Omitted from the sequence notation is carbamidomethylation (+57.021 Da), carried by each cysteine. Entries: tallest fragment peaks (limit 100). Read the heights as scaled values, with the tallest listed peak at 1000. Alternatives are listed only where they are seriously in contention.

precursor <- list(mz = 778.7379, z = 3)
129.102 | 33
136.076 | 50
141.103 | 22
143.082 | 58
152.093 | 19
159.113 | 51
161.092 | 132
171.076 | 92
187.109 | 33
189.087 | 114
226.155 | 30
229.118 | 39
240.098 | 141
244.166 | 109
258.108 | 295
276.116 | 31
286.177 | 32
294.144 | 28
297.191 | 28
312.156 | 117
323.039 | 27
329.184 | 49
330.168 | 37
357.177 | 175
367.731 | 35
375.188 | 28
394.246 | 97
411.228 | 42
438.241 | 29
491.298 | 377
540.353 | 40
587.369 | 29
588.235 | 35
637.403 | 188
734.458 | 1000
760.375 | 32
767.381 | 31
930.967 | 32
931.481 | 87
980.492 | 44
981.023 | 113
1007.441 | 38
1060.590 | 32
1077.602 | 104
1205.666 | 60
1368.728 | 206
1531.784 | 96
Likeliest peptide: STSVVETVYYQNTQPPPAKPK (very strong)
Modifications: none; Matched intensity: 82%; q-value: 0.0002; Protein match: Cyclin-dependent kinase 12 (LOC113492083, A0A7E5VA88); Protein's organism: Trichoplusia ni
Fragment matches: 734.458 [y7]; 491.298 [PPPAK internal]; 258.108 [b3-H2O]; 1368.728 [y12]; 637.403 [y6]; 357.177 [b4-H2O]; 161.092 [a2]; 312.156 [VET-H2O internal]; 189.087 [b2]; 244.166 [y2]; 1077.602 [y10]; 394.246 [PPAK internal]; 1531.784 [y13]; 171.076 [b2-H2O]; 1205.666 [y11]; 159.113 [SV-CO internal]; 136.076 [immonium Y]; 540.353 [y5]; 229.118 [VE internal]; 330.168 [VET internal]; 367.731 [y7²⁺]; 129.102 [y1-H2O]; 187.109 [SV internal]; 286.177 [SVV internal]; 1060.590 [y10-NH3]; 930.967 [y16²⁺]; 276.116 [b3]; 226.155 [y2-H2O]; 375.188 [b4]; 297.191 [PAK internal]

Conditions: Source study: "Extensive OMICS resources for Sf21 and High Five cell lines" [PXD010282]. The study covers Spodoptera frugiperda and Trichoplusia ni. Recorded for this sample: strain: High Five; material: cells; extract: tryptic peptides, high pH reversed-phase prefractionated; method: MaxQuant Andromeda peak list, HCD FTMS. enzyme=trypsin. Processing: isotope clusters collapsed and converted to charge 1; other peaks left as measured.